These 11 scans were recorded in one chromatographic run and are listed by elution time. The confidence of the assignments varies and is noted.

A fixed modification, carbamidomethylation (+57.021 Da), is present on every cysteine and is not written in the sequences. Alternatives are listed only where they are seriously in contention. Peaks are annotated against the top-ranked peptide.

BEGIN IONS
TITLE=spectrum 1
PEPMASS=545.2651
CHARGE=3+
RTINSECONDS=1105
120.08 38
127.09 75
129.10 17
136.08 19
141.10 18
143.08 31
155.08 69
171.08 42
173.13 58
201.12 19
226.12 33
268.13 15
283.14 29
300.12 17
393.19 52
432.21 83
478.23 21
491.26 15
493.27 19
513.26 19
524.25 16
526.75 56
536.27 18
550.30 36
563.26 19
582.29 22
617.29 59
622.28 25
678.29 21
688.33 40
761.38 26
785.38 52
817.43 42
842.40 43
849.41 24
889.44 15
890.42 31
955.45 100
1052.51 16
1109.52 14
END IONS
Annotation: none
Best match: no peptide assigned

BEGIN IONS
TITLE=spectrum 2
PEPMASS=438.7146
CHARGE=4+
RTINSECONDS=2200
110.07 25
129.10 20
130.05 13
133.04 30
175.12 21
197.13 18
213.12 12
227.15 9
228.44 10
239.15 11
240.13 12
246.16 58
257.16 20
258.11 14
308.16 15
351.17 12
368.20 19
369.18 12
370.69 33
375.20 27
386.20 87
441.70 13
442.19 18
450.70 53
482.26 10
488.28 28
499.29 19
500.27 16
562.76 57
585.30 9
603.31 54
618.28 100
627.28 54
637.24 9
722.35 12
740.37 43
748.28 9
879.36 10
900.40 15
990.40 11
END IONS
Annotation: 175.12 -> y1, 246.16 -> y2, 375.20 -> y3, 488.28 -> y4, 603.31 -> y5, 740.37 -> y6, 370.69 -> y6^2, 900.40 -> y7, 450.70 -> y7^2, 562.76 -> y9^2, 627.28 -> y10^2, 257.16 -> b2, 386.20 -> b3, 499.29 -> b4, 585.30 -> y5-18, 722.35 -> y6-18, 441.70 -> y7-18^2, 442.19 -> y7-17^2, 618.28 -> y10-18^2, 239.15 -> b2-18, 240.13 -> b2-17, 368.20 -> b3-18, 369.18 -> b3-17, 482.26 -> b4-17, 258.11 -> internal QE, 110.07 -> immonium H, 133.04 -> immonium C(cam)
Best match: KQELEE(-h2o)ICHDLEAR (confidence 0.85); else another sequence or form (confidence 0.15)
Modifications: dehydration on E6; Error: -0.9 ppm; From protein: Myosin-9 (Myh9, Q62812); Position in protein: 910-923

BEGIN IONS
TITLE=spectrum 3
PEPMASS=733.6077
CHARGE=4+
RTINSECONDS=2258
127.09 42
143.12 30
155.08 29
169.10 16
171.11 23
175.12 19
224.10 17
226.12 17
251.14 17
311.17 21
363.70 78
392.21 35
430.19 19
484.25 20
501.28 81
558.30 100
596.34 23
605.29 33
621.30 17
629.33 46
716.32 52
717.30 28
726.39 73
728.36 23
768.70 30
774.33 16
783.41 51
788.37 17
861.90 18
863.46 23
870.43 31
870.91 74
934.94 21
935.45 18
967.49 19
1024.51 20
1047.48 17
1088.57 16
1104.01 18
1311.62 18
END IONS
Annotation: none
Best match: no peptide assigned

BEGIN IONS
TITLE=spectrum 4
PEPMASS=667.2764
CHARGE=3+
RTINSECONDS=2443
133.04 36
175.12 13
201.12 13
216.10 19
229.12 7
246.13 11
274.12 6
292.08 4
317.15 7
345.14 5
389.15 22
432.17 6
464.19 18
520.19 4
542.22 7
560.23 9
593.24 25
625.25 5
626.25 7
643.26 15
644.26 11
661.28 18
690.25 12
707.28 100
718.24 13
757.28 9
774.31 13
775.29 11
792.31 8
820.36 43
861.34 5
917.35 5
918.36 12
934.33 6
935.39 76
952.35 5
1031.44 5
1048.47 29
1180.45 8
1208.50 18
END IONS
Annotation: 175.12 -> y1, 464.19 -> y3, 593.24 -> y4, 707.28 -> y5, 820.36 -> y6, 935.39 -> y7, 1048.47 -> y8, 1208.50 -> y9, 216.10 -> b2, 317.15 -> b3, 432.17 -> b4, 560.23 -> b5, 661.28 -> b6, 792.31 -> b7, 952.35 -> b8, 1180.45 -> b10, 690.25 -> y5-17, 345.14 -> y5-18^2, 918.36 -> y7-17, 1031.44 -> y8-17, 542.22 -> b5-18, 643.26 -> b6-18, 644.26 -> b6-17, 774.31 -> b7-18, 775.29 -> b7-17, 934.33 -> b8-18, 201.12 -> internal LD-28, 229.12 -> internal LD, 246.13 -> internal CL-28, 274.12 -> internal CL, 292.08 -> internal MC, 389.15 -> internal CLD, 520.19 -> internal MCLD, 133.04 -> immonium C(cam)
Best match: TNTDQTMCLDINECER (confidence 0.75); else another sequence or form (confidence 0.25)

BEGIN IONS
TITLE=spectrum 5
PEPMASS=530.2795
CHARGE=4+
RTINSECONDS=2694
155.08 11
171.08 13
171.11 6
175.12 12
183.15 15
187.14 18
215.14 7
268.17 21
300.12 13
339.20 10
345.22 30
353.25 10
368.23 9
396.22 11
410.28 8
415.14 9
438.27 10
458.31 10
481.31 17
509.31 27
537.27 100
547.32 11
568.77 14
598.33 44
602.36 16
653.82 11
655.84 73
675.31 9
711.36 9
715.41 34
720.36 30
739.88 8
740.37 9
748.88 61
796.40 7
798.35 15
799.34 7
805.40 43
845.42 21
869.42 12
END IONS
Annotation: 175.12 -> y1, 345.22 -> y3, 458.31 -> y4, 602.36 -> y6, 715.41 -> y7, 598.33 -> y12^2, 655.84 -> y13^2, 720.36 -> y14^2, 748.88 -> y15^2, 805.40 -> y16^2, 537.27 -> y16^3, 869.42 -> y18^2, 171.11 -> b2, 268.17 -> b3, 438.27 -> b5, 509.31 -> b6, 653.82 -> b14^2, 711.36 -> y14-18^2, 739.88 -> y15-18^2, 740.37 -> y15-17^2, 796.40 -> y16-18^2, 410.28 -> a5, 481.31 -> a6, 155.08 -> internal GP, 171.08 -> internal P(ox)G, 300.12 -> internal P(ox)GE, 339.20 -> internal PLGA, 415.14 -> internal P(ox)GED
Best match: LGPLGAP(ox)GEDGRP(ox)GPP(ox)GSIGIR (confidence 0.75); else another sequence or form (confidence 0.25)

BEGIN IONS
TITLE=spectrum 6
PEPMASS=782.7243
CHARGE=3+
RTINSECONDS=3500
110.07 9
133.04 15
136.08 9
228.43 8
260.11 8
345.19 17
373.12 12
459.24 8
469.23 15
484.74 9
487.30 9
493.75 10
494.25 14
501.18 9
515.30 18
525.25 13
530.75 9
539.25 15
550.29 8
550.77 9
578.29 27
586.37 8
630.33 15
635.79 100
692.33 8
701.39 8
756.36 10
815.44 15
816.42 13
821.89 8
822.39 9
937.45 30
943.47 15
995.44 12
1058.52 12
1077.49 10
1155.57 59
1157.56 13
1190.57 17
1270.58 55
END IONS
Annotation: 487.30 -> y4, 586.37 -> y5, 701.39 -> y6, 815.44 -> y7, 1058.52 -> y9, 1155.57 -> y10, 578.29 -> y10^2, 630.33 -> b5, 816.42 -> b6, 459.24 -> b7^2, 1077.49 -> b8, 539.25 -> b8^2, 1190.57 -> b9, 756.36 -> y13-18^2, 110.07 -> immonium H, 133.04 -> immonium C(cam)
Best match: HLLHEWTCLPDQNDVIQAR with an M+1 precursor (confidence 0.99)
Modifications: only the fixed ones

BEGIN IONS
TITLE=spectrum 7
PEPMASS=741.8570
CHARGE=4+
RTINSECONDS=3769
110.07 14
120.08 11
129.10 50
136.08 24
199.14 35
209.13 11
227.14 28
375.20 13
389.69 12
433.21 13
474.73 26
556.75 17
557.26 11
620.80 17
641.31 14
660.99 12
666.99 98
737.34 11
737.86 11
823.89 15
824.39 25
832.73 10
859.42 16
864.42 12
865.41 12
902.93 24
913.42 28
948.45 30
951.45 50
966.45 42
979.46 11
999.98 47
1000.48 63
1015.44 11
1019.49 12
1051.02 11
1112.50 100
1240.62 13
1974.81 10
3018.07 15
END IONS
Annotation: 375.20 -> y3, 1015.44 -> y8, 1112.50 -> y9, 556.75 -> y9^2, 620.80 -> y10^2, 823.89 -> y14^2, 859.42 -> y15^2, 902.93 -> y16^2, 951.45 -> y17^2, 999.98 -> y18^2, 666.99 -> y18^3, 832.73 -> y23^3, 913.42 -> y25^3, 227.14 -> b2, 641.31 -> b6, 389.69 -> b7^2, 865.41 -> b8, 433.21 -> b8^2, 966.45 -> b9, 209.13 -> b2-18, 948.45 -> b9-18, 474.73 -> b9-18^2, 199.14 -> a2, 737.34 -> p-18^4, 110.07 -> immonium H, 120.08 -> immonium F, 136.08 -> immonium Y, 824.39 -> y14^2 isotope, 1000.48 -> y18^2 isotope
Best match: (+26)-LSLEGDHSTPPSAYGSVKPYTNFDAER (confidence 0.85); else another sequence or form (confidence 0.15)
Modifications: an acetaldehyde adduct on the N-terminus; Error: +1.7 ppm; From protein: Annexin A2 (Anxa2, Q07936); Position in protein: 11-37

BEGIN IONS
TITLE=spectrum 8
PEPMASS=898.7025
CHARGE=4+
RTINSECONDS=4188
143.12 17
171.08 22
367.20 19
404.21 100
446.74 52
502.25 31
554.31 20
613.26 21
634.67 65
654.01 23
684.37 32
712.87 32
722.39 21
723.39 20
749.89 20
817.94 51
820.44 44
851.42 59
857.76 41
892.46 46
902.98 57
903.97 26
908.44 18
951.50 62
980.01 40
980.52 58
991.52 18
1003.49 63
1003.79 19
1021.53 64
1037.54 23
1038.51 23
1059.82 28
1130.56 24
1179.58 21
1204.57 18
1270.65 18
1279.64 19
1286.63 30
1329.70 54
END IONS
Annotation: 404.21 -> y4, 1270.65 -> y13, 684.37 -> y14^2, 712.87 -> y15^2, 817.94 -> y17^2, 902.98 -> y19^2, 951.50 -> y20^2, 634.67 -> y20^3, 980.01 -> y21^2, 1037.54 -> y22^2, 857.76 -> y28^3, 851.42 -> b9, 908.44 -> b10, 1021.53 -> b11, 143.12 -> a2, 171.08 -> internal P(ox)G, 367.20 -> internal P(ox)GPV, 980.52 -> y21^2 isotope
Best match: GIP(ox)GPVGEQGLP(ox)GAAGQDGPP(ox)GPLGPP(ox)GLP(ox)GLKGDP(ox)GSK (confidence 0.30); else another sequence or form (confidence 0.70)

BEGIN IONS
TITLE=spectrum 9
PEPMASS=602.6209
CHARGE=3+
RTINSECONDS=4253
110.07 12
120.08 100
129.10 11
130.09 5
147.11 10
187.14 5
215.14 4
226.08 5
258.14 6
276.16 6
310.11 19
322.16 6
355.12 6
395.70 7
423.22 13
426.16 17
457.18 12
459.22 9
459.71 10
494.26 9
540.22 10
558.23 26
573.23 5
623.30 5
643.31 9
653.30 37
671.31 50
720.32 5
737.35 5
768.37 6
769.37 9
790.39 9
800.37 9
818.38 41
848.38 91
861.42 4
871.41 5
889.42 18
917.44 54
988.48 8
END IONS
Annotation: 147.11 -> y1, 276.16 -> y2, 423.22 -> y3, 494.26 -> y4, 623.30 -> y5, 737.35 -> y6, 917.44 -> y8, 459.22 -> y8^2, 988.48 -> y9, 310.11 -> b3, 457.18 -> b4, 558.23 -> b5, 671.31 -> b6, 818.38 -> b7, 889.42 -> b8, 129.10 -> y1-18, 130.09 -> y1-17, 258.14 -> y2-18, 720.32 -> y6-17, 540.22 -> b5-18, 653.30 -> b6-18, 800.37 -> b7-18, 871.41 -> b8-18, 643.31 -> a6, 790.39 -> a7, 861.42 -> a8, 187.14 -> internal TL-28, 215.14 -> internal TL, 110.07 -> immonium H, 120.08 -> immonium F
Best match: DGHFTLFAPT(-h2o)NEAFEK (confidence 0.90)
Modifications: dehydration on T10; Error: -0.7 ppm

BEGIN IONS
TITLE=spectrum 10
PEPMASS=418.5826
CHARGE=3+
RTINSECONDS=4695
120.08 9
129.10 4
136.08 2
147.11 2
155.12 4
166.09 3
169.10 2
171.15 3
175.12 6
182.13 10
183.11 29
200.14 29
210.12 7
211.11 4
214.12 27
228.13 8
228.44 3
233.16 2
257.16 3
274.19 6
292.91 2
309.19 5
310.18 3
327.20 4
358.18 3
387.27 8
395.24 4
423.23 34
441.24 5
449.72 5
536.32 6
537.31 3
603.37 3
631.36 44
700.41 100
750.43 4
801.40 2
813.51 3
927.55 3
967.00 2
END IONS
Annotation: 175.12 -> y1, 274.19 -> y2, 387.27 -> y3, 603.37 -> y5, 700.41 -> y6, 813.51 -> y7, 927.55 -> y8, 228.13 -> b2, 327.20 -> b3, 441.24 -> b4, 257.16 -> y2-17, 210.12 -> b2-18, 211.11 -> b2-17, 309.19 -> b3-18, 310.18 -> b3-17, 423.23 -> b4-18, 536.32 -> b5-18, 537.31 -> b5-17, 200.14 -> a2, 214.12 -> internal VN, 120.08 -> immonium F
Best match: QVVNIPS(-h2o)FIVR (confidence 0.85); else another sequence or form (confidence 0.15)
Modifications: dehydration on S7; Error: -2.6 ppm

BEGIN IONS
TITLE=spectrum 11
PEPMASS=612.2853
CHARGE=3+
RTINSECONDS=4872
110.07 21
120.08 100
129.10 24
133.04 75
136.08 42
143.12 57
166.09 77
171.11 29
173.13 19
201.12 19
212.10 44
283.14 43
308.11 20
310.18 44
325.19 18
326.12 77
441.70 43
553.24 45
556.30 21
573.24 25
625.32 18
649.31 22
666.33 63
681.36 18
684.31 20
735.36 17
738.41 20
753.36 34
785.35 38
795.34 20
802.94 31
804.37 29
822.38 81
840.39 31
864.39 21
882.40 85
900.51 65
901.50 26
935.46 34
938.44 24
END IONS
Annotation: 166.09 -> y1, 326.12 -> y2, 553.24 -> b5, 666.33 -> b6, 938.44 -> b10, 308.11 -> y2-18, 649.31 -> b6-17, 864.39 -> b9-17, 283.14 -> a2, 120.08 -> immonium F, 133.04 -> immonium C(cam), 136.08 -> immonium Y
Best match: YFAGNLASGGAAGATSLCF (confidence 0.90)
Modifications: only the fixed ones; Error: -0.8 ppm

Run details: The sample under study is from Rattus norvegicus. Conditions of this sample: material: decellularized polycaprolactone fiber reinforced biotube. The protease used was trypsin. Run on Orbitrap Fusion, fragmented with HCD.